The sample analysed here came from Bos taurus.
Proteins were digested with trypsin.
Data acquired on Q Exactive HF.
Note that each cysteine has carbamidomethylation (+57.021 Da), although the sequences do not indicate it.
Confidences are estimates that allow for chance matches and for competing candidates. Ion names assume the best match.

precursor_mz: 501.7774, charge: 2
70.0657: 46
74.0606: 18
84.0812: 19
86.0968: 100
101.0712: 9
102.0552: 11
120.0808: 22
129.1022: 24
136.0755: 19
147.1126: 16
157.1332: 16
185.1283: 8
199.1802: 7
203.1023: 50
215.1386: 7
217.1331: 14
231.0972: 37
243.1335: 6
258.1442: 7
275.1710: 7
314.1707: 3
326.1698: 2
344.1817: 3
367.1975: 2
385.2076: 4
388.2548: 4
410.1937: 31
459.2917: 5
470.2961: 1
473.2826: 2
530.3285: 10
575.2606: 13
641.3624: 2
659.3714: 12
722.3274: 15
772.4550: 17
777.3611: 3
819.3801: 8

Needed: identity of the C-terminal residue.
Lysine [K].

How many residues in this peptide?
Residues: 9.

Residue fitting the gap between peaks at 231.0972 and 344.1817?
The two peaks differ by 113.0845; this matches leucine or isoleucine (L/I), residue mass 113.0841.

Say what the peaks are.
y1 +K (147.1126), y2 +Q (275.1710), y3 +L (388.2548), y4 +A (459.2917), y5 +A (530.3285), y6 +E (659.3714), y7 +L (772.4550), b2 +TE (231.0972), b3 +L (344.1817), y1-H2O (129.1022), y2-NH3 (258.1442), y6-H2O (641.3624), b3-H2O (326.1698), a1 (74.0606), a2 (203.1023), int AL-CO (157.1332), int AL (185.1283), int EL-CO (215.1386), int EL (243.1335), int LEA (314.1707), int LEAA (385.2076), immonium K-NH3 (84.0812), immonium L/I (86.0968), immonium Q (101.0712), immonium E (102.0552)

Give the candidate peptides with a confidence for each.
TELEAALQK (confidence 0.99)

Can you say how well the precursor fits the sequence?
From the calculated m/z, 501.7769, an error of +0.9 ppm follows.

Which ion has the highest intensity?
Peak at m/z 86.0968, assigned immonium L/I: the immonium ion of leucine or isoleucine.

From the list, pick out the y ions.
y1, y2, y3, y4, y5, y6 and y7.

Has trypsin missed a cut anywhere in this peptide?
Zero missed sites.